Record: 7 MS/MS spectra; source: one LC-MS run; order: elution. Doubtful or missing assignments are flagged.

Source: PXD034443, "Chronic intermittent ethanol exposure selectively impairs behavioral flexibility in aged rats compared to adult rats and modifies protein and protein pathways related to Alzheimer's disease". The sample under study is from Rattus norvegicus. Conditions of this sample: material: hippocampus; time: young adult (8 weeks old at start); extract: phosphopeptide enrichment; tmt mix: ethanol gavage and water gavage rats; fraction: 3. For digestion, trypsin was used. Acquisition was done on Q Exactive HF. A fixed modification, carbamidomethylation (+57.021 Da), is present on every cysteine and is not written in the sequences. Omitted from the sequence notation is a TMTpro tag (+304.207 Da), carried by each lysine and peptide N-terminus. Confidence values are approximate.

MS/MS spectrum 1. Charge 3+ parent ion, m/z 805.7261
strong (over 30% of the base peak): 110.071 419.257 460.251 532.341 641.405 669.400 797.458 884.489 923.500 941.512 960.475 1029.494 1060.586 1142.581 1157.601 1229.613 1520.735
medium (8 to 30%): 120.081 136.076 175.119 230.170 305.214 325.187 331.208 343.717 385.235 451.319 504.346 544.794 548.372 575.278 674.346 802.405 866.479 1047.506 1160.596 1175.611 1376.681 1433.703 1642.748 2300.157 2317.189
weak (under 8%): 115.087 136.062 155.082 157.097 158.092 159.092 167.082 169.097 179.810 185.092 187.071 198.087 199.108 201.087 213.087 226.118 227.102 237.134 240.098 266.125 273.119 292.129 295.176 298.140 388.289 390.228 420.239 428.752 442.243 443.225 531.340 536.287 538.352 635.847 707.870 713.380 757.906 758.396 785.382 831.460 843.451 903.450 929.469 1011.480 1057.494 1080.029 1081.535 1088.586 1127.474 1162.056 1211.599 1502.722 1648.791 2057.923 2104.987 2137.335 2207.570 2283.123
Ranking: {"NLHQSGFSLS(ph)GTQVDEGVR": "toss-up", "NLHQSGFS(ph)LSGTQVDEGVR": "toss-up"}
The fragments leave the site open.
Taxon: Rattus norvegicus
Annotated peaks (first sequence): 175.119 (y1 +R), 331.208 (y3 +GV), 460.251 (y4 +E), 575.278 (y5 +D), 674.346 (y6 +V), 802.405 (y7 +Q), 903.450 (y8 +T), 960.475 (y9 +G), 1127.474 (y10 +S(ph)), 419.257 (b1 +N), 532.341 (b2 +L), 669.400 (b3 +H), 797.458 (b4 +Q), 884.489 (b5 +S), 941.512 (b6 +G), 1088.586 (b7 +F), 544.794 (b7^2), 1175.611 (b8 +S), 158.092 (y1-NH3), 442.243 (y4-H2O), 443.225 (y4-NH3), 785.382 (y7-NH3), 1029.494 (y10-H3PO4), 1142.581 (y11-H3PO4), 1229.613 (y12-H3PO4), 1376.681 (y13-H3PO4), 1433.703 (y14-H3PO4), 1520.735 (y15-H3PO4), 1648.791 (y16-H3PO4), 390.228 (b4-H2O^2), 866.479 (b5-H2O), 923.500 (b6-H2O), 1157.601 (b8-H2O), 635.847 (b9-H2O^2), 707.870 (b11-H3PO4^2), 758.396 (b12-H3PO4^2), 929.469 (b15-H3PO4^2), 504.346 (a2), 641.405 (a3), 1060.586 (a7), 157.097 (internal-GV), 187.071 (internal-EG), 266.125 (internal-HQ), 273.119 (internal-QSG), 292.129 (internal-SGF), 110.071 (immonium H), 120.081 (immonium F), 305.214 (intact tag)

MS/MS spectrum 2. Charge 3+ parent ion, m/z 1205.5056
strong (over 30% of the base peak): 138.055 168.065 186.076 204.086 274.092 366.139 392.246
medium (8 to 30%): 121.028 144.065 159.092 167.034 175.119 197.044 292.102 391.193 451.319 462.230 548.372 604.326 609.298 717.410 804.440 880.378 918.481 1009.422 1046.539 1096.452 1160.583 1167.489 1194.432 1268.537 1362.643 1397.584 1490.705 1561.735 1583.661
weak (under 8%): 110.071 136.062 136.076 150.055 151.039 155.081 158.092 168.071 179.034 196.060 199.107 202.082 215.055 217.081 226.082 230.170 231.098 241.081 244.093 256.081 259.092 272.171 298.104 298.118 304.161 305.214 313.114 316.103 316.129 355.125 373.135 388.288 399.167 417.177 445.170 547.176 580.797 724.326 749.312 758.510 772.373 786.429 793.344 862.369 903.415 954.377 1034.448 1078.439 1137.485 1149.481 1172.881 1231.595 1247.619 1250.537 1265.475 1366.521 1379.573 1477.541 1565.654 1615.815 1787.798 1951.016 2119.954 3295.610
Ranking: {"SPDLSNQNSDQANEEWETASESS(ph)DFASER": "very likely", "SPDLSNQNSDQANEEWETASES(ph)SDFASER": "long shot"}
The fragments leave the site open.
Modified residues: phosphorylation on S23
Formula: C138[13C]7H218N39[15N]2O65P
Mass error: +0.6 ppm
Share of listed intensity explained: 42%
Annotated peaks (first sequence): 175.119 (y1 +R), 304.161 (y2 +E), 391.193 (y3 +S), 462.230 (y4 +A), 609.298 (y5 +F), 724.326 (y6 +D), 1194.432 (y10), 1265.475 (y11 +A), 1366.521 (y12 +T), 392.246 (b1 +S), 604.326 (b3 +PD), 717.410 (b4 +L), 804.440 (b5 +S), 918.481 (b6 +N), 1046.539 (b7 +Q), 1160.583 (b8 +N), 1247.619 (b9 +S), 1362.643 (b10 +D), 1490.705 (b11 +Q), 1561.735 (b12 +A), 2119.954 (b16), 158.092 (y1-NH3), 793.344 (y7-H3PO4), 880.378 (y8-H3PO4), 1009.422 (y9-H3PO4), 1096.452 (y10-H3PO4), 1167.489 (y11-H3PO4), 1268.537 (y12-H3PO4), 1397.584 (y13-H3PO4), 1477.541 (y13-H2O), 1583.661 (y14-H3PO4), 786.429 (b5-H2O), 1787.798 (b14-NH3), 355.125 (internal-NEE-H2O), 373.135 (internal-NEE), 399.167 (internal-WET-H2O), 417.177 (internal-WET), 445.170 (internal-EEW), 159.092 (immonium W), 305.214 (intact tag)

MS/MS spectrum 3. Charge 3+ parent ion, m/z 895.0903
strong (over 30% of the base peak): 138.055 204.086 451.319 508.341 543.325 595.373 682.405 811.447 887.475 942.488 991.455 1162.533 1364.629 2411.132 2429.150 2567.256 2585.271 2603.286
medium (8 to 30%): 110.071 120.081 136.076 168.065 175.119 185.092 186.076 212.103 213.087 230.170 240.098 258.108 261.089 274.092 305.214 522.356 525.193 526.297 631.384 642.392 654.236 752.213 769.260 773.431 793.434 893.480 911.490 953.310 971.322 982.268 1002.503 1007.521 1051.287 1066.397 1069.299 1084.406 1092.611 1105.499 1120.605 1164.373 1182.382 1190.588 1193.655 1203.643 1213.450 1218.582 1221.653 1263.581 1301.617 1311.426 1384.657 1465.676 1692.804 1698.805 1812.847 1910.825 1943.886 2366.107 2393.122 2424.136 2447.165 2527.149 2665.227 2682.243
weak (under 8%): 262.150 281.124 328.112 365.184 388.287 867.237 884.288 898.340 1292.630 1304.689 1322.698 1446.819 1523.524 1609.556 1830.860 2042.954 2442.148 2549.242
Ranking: {"TRS(ph)FDNLTTTCDNMVPLASR": "likely", "T(ph)RSFDNLTTTCDNMVPLASR": "long shot"}
The fragments leave the site open.
Taxon: Rattus norvegicus
Annotated peaks (first sequence): 175.119 (y1 +R), 262.150 (y2 +S), 543.325 (y5 +PLA), 642.392 (y6 +V), 773.431 (y7 +M), 887.475 (y8 +N), 1002.503 (y9 +D), 1162.533 (y10 +C), 1263.581 (y11 +T), 1364.629 (y12 +T), 1465.676 (y13 +T), 1692.804 (y15 +NL), 365.184 (b3^2 +TRS(ph)), 991.455 (b5 +FD), 1105.499 (b6 +N), 1218.582 (b7 +L), 1910.825 (b13), 526.297 (y5-NH3), 631.384 (b3-H3PO4), 893.480 (b5-H3PO4), 1007.521 (b6-H3PO4), 1120.605 (b7-H3PO4), 1221.653 (b8-H3PO4), 1301.617 (b8-H2O), 1322.698 (b9-H3PO4), 1698.805 (b12-H3PO4), 1812.847 (b13-H3PO4), 1943.886 (b14-H3PO4), 2042.954 (b15-H3PO4), 1190.588 (a7), 120.081 (immonium F), 305.214 (intact tag)

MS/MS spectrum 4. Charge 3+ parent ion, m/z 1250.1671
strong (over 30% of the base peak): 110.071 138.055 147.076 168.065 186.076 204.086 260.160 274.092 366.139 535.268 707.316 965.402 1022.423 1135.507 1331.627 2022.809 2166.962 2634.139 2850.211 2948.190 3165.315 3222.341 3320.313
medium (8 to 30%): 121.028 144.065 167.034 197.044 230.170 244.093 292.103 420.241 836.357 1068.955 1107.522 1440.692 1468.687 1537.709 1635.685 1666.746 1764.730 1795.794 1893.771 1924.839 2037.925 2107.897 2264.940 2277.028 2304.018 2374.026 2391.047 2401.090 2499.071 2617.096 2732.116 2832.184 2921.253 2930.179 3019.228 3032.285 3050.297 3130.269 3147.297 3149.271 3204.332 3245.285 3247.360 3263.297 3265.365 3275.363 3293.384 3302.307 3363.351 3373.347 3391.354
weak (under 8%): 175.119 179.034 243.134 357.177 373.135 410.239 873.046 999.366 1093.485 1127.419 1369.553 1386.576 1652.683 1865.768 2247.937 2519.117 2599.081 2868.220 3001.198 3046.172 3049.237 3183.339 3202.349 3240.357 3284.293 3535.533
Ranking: {"DDGDEEGLLT(ph)HS(ph)EEELEHSQDTDAEDGALQ": "near certain"}
Modified residues: phosphorylation on T10 and phosphorylation on S12
Formula: C139[13C]7H225N37[15N]2O72P2
Mass error: +0.0 ppm
Share of listed intensity explained: 39%
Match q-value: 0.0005
Taxon: Rattus norvegicus
Annotated peaks: 147.076 (y1 +Q), 260.160 (y2 +L), 1386.576 (y13), 420.241 (b1 +D), 535.268 (b2 +D), 707.316 (b4 +GD), 836.357 (b5 +E), 965.402 (b6 +E), 1022.423 (b7 +G), 1135.507 (b8 +L), 3046.172 (b23), 243.134 (y2-NH3), 1369.553 (y13-NH3), 1331.627 (b10-H3PO4), 1468.687 (b11-H3PO4), 1635.685 (b12-H3PO4), 1764.730 (b13-H3PO4), 1893.771 (b14-H3PO4), 2022.809 (b15-H3PO4), 2264.940 (b17-H3PO4), 2617.096 (b20-H3PO4), 2732.116 (b21-H3PO4), 2948.190 (b23-H3PO4), 3019.228 (b24-H3PO4), 3263.297 (b26-H3PO4), 3320.313 (b27-H3PO4), 3391.354 (b28-H3PO4), 244.093 (internal-DGA), 357.177 (internal-DGAL), 373.135 (internal-AEDG), 110.071 (immonium H)

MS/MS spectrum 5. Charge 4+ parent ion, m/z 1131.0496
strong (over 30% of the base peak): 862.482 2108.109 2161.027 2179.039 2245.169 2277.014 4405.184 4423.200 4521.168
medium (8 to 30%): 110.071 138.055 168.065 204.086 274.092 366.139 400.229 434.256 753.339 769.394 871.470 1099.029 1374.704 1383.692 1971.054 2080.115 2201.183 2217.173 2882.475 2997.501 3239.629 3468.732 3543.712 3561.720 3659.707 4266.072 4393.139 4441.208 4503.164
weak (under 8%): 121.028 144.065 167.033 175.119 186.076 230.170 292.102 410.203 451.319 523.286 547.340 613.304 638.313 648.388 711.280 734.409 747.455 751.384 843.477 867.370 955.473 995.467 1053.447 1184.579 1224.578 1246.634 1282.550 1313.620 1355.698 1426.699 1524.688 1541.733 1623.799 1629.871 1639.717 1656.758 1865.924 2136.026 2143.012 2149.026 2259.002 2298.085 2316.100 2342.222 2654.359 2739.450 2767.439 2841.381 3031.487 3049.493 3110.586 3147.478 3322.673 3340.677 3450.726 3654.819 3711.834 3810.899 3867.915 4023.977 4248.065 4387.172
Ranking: {"ELTVDPTAAGDVRPIMHHPPSQIDDLETQWGVGSS(ph)PQR": "likely", "ELTVDPTAAGDVRPIMHHPPSQIDDLETQWGVGS(ph)SPQR": "long shot"}
The fragments leave the site open.
Annotated peaks (first sequence): 175.119 (y1 +R), 400.229 (y3 +PQ), 711.280 (y6 +GSS(ph)), 867.370 (y8 +GV), 1053.447 (y9 +W), 1282.550 (y11 +TQ), 1524.688 (y13 +LE), 1639.717 (y14 +D), 2277.014 (y20), 3147.478 (y27), 3659.707 (y33), 434.256 (b1 +E), 547.340 (b2 +L), 648.388 (b3 +T), 747.455 (b4 +V), 862.482 (b5 +D), 1374.704 (b11), 1629.871 (b13 +VR), 1971.054 (b16 +PIM), 2108.109 (b17 +H), 2245.169 (b18 +H), 2342.222 (b19 +P), 2654.359 (b22 +PSQ), 2767.439 (b23 +I), 2882.475 (b24 +D), 2997.501 (b25 +D), 3110.586 (b26 +L), 3239.629 (b27 +E), 3340.677 (b28 +T), 3468.732 (b29 +Q), 3654.819 (b30 +W), 3711.834 (b31 +G), 3810.899 (b32 +V), 3867.915 (b33 +G), 613.304 (y6-H3PO4), 769.394 (y8-H3PO4), 955.473 (y9-H3PO4), 1184.579 (y11-H3PO4), 1313.620 (y12-H3PO4), 1426.699 (y13-H3PO4), 1541.733 (y14-H3PO4), 1656.758 (y15-H3PO4), 2179.039 (y20-H3PO4), 2259.002 (y20-H2O), 2316.100 (y21-H3PO4), 3049.493 (y27-H3PO4), 3561.720 (y33-H3PO4), 3322.673 (b28-H2O), 3450.726 (b29-H2O), 4023.977 (b35-H3PO4), 2080.115 (a17), 2217.173 (a18), 2739.450 (a23), 4521.168 (p), 410.203 (internal-PPSQ), 523.286 (internal-PPSQI), 638.313 (internal-PPSQID), 110.071 (immonium H)

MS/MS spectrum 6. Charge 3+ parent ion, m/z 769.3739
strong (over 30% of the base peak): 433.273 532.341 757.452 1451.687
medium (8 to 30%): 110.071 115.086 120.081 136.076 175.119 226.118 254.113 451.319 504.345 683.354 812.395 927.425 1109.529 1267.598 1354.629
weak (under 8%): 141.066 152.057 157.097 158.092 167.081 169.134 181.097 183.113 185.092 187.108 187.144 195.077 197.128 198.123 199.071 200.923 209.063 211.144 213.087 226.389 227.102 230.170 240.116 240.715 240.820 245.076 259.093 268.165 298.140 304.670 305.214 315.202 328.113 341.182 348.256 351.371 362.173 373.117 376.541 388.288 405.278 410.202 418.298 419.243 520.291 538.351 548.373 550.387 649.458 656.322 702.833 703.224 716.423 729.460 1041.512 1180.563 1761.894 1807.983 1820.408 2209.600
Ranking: {"QVPQPSSAS(ph)LDEYTLMR": "very likely"}
Modified residues: phosphorylation on S9
Formula: C90[13C]7H158N23[15N]2O35PS
Mass error: +0.5 ppm
Share of listed intensity explained: 67%
Annotated peaks: 175.119 (y1 +R), 419.243 (y3 +LM), 520.291 (y4 +T), 683.354 (y5 +Y), 812.395 (y6 +E), 927.425 (y7 +D), 433.273 (b1 +Q), 532.341 (b2 +V), 757.452 (b4 +PQ), 158.092 (y1-NH3), 1109.529 (y9-H3PO4), 1180.563 (y10-H3PO4), 1267.598 (y11-H3PO4), 1354.629 (y12-H3PO4), 1451.687 (y13-H3PO4), 405.278 (a1), 504.345 (a2), 729.460 (a4), 157.097 (internal-PS-CO), 167.081 (internal-PS-H2O), 169.134 (internal-VP-CO), 185.092 (internal-PS), 197.128 (internal-VP), 198.123 (internal-PQ-CO), 226.118 (internal-PQ), 245.076 (internal-DE), 410.202 (internal-PQPS), 136.076 (immonium Y), 305.214 (intact tag)

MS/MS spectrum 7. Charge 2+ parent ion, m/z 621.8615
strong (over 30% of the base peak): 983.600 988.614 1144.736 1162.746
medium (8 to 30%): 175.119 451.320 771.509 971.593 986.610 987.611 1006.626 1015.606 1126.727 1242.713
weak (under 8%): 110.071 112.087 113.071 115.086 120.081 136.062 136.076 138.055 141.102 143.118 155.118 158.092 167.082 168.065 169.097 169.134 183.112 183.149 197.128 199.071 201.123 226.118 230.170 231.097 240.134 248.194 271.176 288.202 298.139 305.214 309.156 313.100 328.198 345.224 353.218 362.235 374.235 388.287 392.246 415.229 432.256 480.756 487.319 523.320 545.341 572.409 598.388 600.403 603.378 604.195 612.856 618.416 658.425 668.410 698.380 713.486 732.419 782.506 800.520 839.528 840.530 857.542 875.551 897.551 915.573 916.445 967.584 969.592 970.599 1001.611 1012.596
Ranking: {"S(ph)LLLSGLR": "very likely"}
Modified residues: phosphorylation on S1
Formula: C46[13C]7H97N12[15N]2O17P
Mass error: +1.2 ppm
Share of listed intensity explained: 15%
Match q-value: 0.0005
Taxon: Rattus norvegicus
Annotated peaks: 175.119 (y1 +R), 288.202 (y2 +L), 345.224 (y3 +G), 432.256 (y4 +S), 545.341 (y5 +L), 658.425 (y6 +L), 771.509 (y7 +L), 698.380 (b3 +S(ph)LL), 158.092 (y1-NH3), 271.176 (y2-NH3), 328.198 (y3-NH3), 415.229 (y4-NH3), 487.319 (b2-H3PO4), 600.403 (b3-H3PO4), 713.486 (b4-H3PO4), 800.520 (b5-H3PO4), 857.542 (b6-H3PO4), 612.856 (p-H2O^2), 1242.713 (p), 112.087 (immonium R-NH3), 305.214 (intact tag)